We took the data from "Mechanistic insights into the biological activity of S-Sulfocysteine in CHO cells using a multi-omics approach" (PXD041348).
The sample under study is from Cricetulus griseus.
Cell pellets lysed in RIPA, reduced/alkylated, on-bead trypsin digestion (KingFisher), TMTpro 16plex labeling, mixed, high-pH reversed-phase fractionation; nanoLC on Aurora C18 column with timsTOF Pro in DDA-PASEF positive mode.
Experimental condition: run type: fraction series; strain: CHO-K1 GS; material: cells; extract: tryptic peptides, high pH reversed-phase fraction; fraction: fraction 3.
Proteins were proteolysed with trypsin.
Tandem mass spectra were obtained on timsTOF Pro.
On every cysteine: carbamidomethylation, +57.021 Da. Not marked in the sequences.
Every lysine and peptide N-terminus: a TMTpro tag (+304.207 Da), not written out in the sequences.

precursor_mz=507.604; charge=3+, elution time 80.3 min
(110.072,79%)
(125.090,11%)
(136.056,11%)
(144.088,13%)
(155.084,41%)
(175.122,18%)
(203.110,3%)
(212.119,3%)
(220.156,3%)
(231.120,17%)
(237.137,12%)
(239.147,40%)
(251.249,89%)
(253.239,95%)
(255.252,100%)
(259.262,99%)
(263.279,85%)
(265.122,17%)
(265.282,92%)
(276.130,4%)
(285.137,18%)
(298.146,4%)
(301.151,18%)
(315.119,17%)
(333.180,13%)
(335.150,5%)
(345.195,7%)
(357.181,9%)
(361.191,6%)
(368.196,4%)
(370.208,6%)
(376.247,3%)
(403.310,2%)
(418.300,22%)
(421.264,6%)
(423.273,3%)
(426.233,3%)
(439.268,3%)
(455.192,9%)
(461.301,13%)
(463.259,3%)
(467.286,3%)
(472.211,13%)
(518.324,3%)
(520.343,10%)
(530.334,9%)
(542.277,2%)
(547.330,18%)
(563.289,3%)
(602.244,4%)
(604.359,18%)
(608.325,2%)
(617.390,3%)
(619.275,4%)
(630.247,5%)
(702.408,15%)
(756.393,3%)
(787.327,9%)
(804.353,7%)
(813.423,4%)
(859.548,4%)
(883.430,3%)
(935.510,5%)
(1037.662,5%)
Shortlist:
1. LEGIGQFHCR (high)
Monoisotopic mass: 1519.7890 Da; Matched intensity: 15%; Stretches of unproven order: E2-G3, G5-Q6
Identified fragments:
110.072: imm H
175.122: y1
335.150: y2
418.300: b1
472.211: y3
602.244: y4-NH3
604.359: b3
619.275: y4
787.327: y6-NH3
804.353: y6